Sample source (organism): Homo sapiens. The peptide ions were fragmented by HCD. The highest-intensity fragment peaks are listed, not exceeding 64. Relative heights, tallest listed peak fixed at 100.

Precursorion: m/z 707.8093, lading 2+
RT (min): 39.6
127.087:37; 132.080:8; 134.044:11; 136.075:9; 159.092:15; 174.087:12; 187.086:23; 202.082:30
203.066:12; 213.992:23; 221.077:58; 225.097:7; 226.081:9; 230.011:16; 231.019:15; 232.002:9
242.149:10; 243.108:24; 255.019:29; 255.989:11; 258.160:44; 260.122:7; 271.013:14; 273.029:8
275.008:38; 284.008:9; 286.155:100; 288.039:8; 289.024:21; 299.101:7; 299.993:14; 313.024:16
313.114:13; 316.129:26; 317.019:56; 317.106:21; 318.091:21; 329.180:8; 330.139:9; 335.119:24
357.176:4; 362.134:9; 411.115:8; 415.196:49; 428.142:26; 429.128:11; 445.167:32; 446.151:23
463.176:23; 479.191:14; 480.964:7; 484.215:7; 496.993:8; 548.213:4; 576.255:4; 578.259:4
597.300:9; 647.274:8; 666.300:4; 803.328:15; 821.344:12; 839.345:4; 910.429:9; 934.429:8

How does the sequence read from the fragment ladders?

The precursor at m/z 707.8093 with charge 2+ has a neutral mass of 1413.604 Da.

y series, C-terminal residue first, counted from water plus a proton (19.018):
y1 134.044: +115.026 = D
y2 221.077: +87.033 = S
y3 335.119: +114.042 = N
y4 463.176: +128.057 = Q
y5 576.255: +113.079 = L/I
How far from the last y ion to MH+? 838.36 = a gap that this step does not resolve

b series, N-terminal residue first, counted from a proton (1.007):
b2 286.155: +285.148 = a gap that could be E + R, or V + W
b3 415.196: +129.041 = E
b4 578.259: +163.063 = Y
b? 839.345: +261.086 = a gap that could be C(+57.02) + T, or M(+15.99) + N

These singly charged ions give only part of the sequence: [285.148]EY[261.086]LQNSD. Read L as L or I.

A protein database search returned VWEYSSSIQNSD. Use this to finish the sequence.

Gap 285.148 -> VW (285.148)
Gap 261.086 -> SSS (261.096)
Its calculated mass is 1413.605 Da, and the precursor gives 1413.604.

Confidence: firm
Identified fragments: 134.044 is y1, 136.075 is immonium Y, 159.092 is immonium W, 174.087 is internal-NS-CO, 202.082 is internal-NS, 203.066 is y2-H2O, 221.077 is y2, 242.149 is internal-IQ, 243.108 is internal-QN, 258.160 is a2, 286.155 is b2, 316.129 is internal-WE, 317.106 is y3-H2O, 318.091 is y3-NH3, 329.180 is internal-SIQ, 330.139 is internal-QNS, 335.119 is y3, 415.196 is b3, 445.167 is y4-H2O, 446.151 is y4-NH3, 463.176 is y4, 479.191 is internal-WEY, 576.255 is y5, 578.259 is b4, 647.274 is b5-H2O, 821.344 is b7-H2O, 839.345 is b7, 934.429 is b8-H2O